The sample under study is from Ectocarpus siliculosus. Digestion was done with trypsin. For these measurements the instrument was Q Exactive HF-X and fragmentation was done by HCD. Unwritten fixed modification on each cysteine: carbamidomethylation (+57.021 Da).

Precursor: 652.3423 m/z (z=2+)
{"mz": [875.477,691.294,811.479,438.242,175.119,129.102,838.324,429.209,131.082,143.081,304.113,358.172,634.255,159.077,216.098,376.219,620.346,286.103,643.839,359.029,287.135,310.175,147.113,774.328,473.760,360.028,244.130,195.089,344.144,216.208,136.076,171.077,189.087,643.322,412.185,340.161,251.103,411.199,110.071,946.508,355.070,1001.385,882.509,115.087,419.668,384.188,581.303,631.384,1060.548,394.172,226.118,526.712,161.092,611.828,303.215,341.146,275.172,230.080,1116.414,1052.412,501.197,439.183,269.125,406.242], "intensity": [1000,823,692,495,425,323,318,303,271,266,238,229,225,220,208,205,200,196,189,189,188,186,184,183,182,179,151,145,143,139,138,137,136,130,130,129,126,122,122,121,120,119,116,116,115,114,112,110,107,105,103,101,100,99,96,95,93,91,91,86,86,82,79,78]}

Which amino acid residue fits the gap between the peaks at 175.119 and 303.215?
A residue mass of 128.095, that of lysine (K), matches the observed gap of 128.096.

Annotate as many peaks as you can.
175.119	y1
303.215	y2
631.384	y6
875.477	y8
438.242	y8 2+
946.508	y9
473.760	y9 2+
1060.548	y10
581.303	y11 2+
143.081	b2
244.130	b3
358.172	b4
429.209	b5
811.479	y8-CH4SO
406.242	y8-CH4SO 2+
226.118	b3-H2O
340.161	b4-H2O
341.146	b4-NH3
411.199	b5-H2O
412.185	b5-NH3
115.087	a2
620.346	parent-CH4SO 2+
269.125	ATN-H2O internal
287.135	ATN internal
384.188	TNAP internal

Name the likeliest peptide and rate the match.
AATNAPM(+15.99)SAAVKR, firm, 99%
Likely interfering peptide: STDYM(+15.99)GGCNGAR [z=2] - b2 189.087, b3 304.113, y7 691.294, y8 838.324, y10 1116.414